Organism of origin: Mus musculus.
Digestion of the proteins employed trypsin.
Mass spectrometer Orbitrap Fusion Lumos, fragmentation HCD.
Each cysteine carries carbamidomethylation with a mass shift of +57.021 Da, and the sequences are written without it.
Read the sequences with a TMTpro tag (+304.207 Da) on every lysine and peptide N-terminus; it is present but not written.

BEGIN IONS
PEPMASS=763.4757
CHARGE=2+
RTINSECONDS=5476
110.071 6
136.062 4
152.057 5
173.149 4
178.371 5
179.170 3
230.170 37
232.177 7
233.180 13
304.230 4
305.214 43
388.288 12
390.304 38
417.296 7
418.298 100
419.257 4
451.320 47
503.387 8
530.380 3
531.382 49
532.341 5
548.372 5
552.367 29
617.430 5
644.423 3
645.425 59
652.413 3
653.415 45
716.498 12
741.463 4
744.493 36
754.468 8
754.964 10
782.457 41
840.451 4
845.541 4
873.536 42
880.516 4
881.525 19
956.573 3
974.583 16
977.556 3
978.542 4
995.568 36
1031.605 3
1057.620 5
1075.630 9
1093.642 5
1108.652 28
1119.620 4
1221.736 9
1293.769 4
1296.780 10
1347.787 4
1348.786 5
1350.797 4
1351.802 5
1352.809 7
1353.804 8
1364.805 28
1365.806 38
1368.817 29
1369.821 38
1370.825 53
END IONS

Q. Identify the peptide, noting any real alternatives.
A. {"LINVETTK": 0.99}

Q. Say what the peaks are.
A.
intact tag 305.214
a1 390.304
b1 418.298
y1 451.320
a2 503.387
b2 531.382
y2 552.367
a3 617.430
b3 645.425
y3 653.415
a4 716.498
b4 744.493
p-18^2 754.468
p-17^2 754.964
y4 782.457
a5 845.541
b5 873.536
y5 881.525
b6-18 956.573
b6 974.583
y6-18 977.556
y6-17 978.542
y6 995.568
b7-18 1057.620
b7 1075.630
y7 1108.652

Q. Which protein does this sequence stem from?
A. Protein disulfide-isomerase A2 (Pdia2, D3Z6P0), residues 341 to 348.